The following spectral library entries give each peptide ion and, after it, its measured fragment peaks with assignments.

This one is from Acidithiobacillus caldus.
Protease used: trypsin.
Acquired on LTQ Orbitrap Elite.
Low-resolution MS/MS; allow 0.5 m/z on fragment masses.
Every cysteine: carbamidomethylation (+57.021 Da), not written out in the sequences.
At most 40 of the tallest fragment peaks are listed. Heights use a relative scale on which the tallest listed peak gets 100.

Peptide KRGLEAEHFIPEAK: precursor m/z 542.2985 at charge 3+
200.1 2 y2-H2O+
218.1 19 y2+
227.1 3
288.0 4
421.2 12 y7++
421.7 4
444.2 9 y4+
445.2 3 y4+ iso1
447.2 8
447.8 3
461.2 20 b8++
461.7 7
521.3 14 y9++
529.3 3
535.2 6
555.3 8
557.3 7 y5+
577.3 7
584.3 9 b5+
591.3 24 b10++
591.8 21
592.3 5
639.2 3
647.8 6
648.4 5
655.5 3 b6+
668.2 4
704.4 100 y6+
704.9 64
705.3 30
706.8 9
732.9 7
739.9 8 b13++ or y13-H2O++
740.4 12
756.4 5
784.4 10 b7+
785.4 4 b7+ iso1
796.5 11
797.5 2
1181.7 2 b10+
Certainty: confident